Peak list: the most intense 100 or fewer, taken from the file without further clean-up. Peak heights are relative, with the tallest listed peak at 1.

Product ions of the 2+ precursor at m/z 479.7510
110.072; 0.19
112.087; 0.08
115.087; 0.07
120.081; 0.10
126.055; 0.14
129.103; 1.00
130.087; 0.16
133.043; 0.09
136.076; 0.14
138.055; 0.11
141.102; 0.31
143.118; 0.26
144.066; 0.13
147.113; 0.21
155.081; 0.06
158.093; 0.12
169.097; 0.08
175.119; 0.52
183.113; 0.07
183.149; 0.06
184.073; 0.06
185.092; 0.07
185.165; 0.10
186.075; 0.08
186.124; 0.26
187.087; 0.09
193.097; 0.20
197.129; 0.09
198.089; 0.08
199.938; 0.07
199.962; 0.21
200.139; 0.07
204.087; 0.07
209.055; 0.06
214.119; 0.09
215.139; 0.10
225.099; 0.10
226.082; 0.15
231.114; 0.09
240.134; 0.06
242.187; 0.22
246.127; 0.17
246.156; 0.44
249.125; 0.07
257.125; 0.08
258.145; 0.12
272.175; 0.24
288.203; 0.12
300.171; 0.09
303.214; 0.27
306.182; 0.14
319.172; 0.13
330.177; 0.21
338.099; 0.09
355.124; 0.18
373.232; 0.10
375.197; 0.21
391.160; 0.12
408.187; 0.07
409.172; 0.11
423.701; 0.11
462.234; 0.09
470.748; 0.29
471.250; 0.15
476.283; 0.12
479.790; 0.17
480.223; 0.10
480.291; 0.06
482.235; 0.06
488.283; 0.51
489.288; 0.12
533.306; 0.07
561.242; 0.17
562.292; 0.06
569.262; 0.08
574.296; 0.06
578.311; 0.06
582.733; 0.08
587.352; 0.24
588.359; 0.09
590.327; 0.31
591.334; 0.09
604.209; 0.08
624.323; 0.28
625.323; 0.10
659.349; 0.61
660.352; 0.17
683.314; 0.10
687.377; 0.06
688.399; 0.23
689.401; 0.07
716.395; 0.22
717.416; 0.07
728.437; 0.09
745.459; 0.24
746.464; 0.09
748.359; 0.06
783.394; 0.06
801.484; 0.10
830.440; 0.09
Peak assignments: imm R-NH3 at 112.087 | y1-NH3 at 158.093 | y1 at 175.119 | b2-H2O at 225.099 | b2-NH3 at 226.082 | y2 at 246.156 | b3-NH3 at 355.124 | y3 at 375.197 | prec-H2O++ at 470.748 | prec-H2O++ M+1 at 471.250 | y4 at 488.283 | y4 M+1 at 489.288 | y5 at 587.352 | y5 M+1 at 588.359 | y6 at 716.395 | y7 at 830.440
Interpretation: QNEVLEAR
Probability correct: 0.99
Lower-ranked matches: nothing close
Modified residues: none | Molecular formula: C39H67N13O15 | Calculated monoisotopic mass: 957.4880 Da | Explained intensity: 23% | Bond coverage: 7 of 7 | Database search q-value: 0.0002 | From protein: K Homology domain-containing protein (GEV33_008791, A0A8J6L9U6) | Neutral mass: 957.487 Da

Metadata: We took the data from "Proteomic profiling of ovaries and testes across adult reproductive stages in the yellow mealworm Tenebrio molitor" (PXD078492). The sample material stems from Tenebrio molitor. Sample details: material: ovary; time: 1 days post-eclosion. The protease here was trypsin. Instrument = Q Exactive HF; fragmentation = HCD.